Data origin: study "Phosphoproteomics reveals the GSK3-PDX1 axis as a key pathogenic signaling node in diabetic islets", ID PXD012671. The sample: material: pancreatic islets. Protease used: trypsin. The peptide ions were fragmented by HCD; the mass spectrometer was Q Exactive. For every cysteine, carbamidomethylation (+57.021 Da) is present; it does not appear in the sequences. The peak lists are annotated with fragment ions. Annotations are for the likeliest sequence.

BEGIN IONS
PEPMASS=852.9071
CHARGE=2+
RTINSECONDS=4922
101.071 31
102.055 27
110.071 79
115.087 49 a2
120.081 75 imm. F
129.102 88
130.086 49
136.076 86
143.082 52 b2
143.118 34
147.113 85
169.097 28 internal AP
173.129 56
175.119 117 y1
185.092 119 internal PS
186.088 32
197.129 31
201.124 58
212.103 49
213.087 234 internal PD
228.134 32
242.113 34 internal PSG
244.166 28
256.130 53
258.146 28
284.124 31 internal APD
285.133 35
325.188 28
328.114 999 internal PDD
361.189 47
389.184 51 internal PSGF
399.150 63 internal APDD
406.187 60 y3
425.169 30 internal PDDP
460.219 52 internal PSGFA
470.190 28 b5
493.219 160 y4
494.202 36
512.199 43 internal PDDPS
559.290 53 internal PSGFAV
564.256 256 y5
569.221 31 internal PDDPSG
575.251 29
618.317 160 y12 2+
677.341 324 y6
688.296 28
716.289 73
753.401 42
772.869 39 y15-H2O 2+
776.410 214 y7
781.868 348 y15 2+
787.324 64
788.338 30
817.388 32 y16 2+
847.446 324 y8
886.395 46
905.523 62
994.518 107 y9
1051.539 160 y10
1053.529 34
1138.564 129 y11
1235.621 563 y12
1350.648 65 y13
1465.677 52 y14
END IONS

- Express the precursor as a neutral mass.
  (m/z − 1.00728) × 2 = 1703.800 Da.

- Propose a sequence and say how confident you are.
  AAPDDPSGFAVLASCAR
Assignment confidence: 0.99

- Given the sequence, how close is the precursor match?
  The m/z calculates to 852.9041, so the error is +3.5 ppm.